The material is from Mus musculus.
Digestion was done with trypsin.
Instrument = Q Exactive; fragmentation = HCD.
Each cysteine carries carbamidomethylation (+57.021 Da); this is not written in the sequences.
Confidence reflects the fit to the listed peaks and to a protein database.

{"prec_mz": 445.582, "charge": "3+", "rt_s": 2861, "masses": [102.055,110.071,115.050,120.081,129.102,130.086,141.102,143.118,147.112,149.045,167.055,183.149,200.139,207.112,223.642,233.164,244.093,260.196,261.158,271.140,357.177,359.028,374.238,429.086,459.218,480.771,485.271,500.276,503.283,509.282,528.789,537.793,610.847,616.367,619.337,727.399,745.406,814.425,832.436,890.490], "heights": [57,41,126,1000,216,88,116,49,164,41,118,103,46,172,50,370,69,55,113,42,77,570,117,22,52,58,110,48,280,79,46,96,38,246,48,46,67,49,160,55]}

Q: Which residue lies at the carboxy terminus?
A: Lysine, written K.

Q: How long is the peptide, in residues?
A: 10 residues long.

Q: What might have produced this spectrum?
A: FLK[GG]SELENIK
Confidence: very high

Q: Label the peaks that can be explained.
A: 120.081 is immonium F, 233.164 is a2, 503.283 is y4, 616.367 is y5, 129.102 is y1-H2O, 147.112 is y1, 832.436 is y7, 374.238 is y3, 261.158 is b2, 485.271 is y4-H2O, 537.793 is y8++, 130.086 is y1-NH3, 357.177 is internal LEN, 244.093 is internal EN, 745.406 is y6, 102.055 is immonium E, 260.196 is y2, 459.218 is internal K[GG]SE, 814.425 is y7-H2O, 727.399 is y6-H2O, 528.789 is y8-H2O++

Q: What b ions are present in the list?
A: b2.

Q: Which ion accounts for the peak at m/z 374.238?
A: What appears at m/z 374.238 is y3, namely the last 3 residues (NIK), charge 1+.

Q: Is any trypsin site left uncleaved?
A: The peptide contains none.

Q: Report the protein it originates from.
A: Sphingosine-1-phosphate lyase 1 (Sgpl1, Q8R0X7), residues 429 to 438.